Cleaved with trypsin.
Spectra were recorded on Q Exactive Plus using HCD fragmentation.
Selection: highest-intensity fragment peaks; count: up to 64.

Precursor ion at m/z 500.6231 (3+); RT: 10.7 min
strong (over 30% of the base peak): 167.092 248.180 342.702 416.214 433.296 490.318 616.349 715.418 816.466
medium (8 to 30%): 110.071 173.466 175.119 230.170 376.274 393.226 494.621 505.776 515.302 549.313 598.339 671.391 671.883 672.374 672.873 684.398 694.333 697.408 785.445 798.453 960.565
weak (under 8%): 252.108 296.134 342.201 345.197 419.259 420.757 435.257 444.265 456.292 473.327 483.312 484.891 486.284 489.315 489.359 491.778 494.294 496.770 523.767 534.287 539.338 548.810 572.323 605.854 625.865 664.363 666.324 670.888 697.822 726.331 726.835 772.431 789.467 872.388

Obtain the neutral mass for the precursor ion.
1498.847 Da; that is (m/z − 1.00728) times 3.

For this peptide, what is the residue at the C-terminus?
That is lysine (K).

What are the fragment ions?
{"H immonium": 110.071, "tag ion": 230.170, "int. H(cam)G": 252.108, "int. TH(cam)": 296.134, "y4++": 342.702, "b1+": 345.197, "y1+": 376.274, "y5++": 393.226, "y2+": 433.296, "b2+": 444.265, "y3+": 490.318, "parent-H2O+++": 494.621, "b7-H2O++": 496.770, "b7++": 505.776, "b3+": 515.302, "b8++": 534.287, "b4-H2O+": 598.339, "b4+": 616.349, "y4+": 684.398, "b5-H2O+": 697.408, "b5+": 715.418, "y5+": 785.445, "b6-H2O+": 798.453, "b6+": 816.466}

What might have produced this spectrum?
(tmt)-DVATVTH(cam)GGK(tmt)
ID confidence: 90%
Could also be: none close

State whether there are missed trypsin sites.
None were missed.

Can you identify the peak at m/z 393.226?
That's y5++ at m/z 393.226, in other words the last 5 residues (THGGK), charge 2+.